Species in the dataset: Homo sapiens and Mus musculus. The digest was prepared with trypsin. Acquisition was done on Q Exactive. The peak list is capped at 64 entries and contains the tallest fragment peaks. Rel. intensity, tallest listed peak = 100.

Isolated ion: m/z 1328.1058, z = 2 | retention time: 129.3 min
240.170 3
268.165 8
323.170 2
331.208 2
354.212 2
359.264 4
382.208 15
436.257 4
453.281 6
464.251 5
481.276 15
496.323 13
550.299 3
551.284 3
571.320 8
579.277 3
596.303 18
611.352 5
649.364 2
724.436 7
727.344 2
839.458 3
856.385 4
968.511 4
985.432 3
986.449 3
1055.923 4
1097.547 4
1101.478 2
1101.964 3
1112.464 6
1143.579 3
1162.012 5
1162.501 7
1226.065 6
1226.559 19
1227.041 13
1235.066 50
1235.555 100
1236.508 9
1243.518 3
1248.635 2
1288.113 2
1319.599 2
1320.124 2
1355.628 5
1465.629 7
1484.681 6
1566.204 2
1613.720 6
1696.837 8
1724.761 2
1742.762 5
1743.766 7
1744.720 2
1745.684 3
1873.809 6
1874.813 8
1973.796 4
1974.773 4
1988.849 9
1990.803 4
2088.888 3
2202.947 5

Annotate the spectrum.
268.165 = internal PGL | 323.170 = b4-H2O | 359.264 = y3 | 382.208 = internal PGLN | 436.257 = b5-H2O | 481.276 = internal PGLNV | 496.323 = y4 | 550.299 = b6-H2O | 551.284 = b6-NH3 | 596.303 = internal PGLNVD | 611.352 = y5 | 649.364 = b7-H2O | 724.436 = y6 | 839.458 = y7 | 968.511 = y8 | 1097.547 = y9 | 1101.478 = y18^2 | 1226.065 = y21-H2O^2 | 1226.559 = y21-NH3^2 | 1235.066 = y21^2 | 1319.599 = parent-NH3^2 | 1355.628 = y11 | 1484.681 = y12 | 1613.720 = y13 | 1724.761 = y14-H2O | 1742.762 = y14 | 1743.766 = y14 M+1 | 1873.809 = y15 | 1874.813 = y15 M+1 | 1988.849 = y16

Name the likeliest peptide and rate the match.
SVPGLNVDMEEEEEEEDIDHLVK
Conf.: very strong
Not ruled out: none in contention

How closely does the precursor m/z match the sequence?
Theory gives m/z 1328.1025; the error is then +2.5 ppm.

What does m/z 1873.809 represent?
Ion y15 is the peak at m/z 1873.809: the last 15 residues (MEEEEEEEDIDHLVK), charge 1+.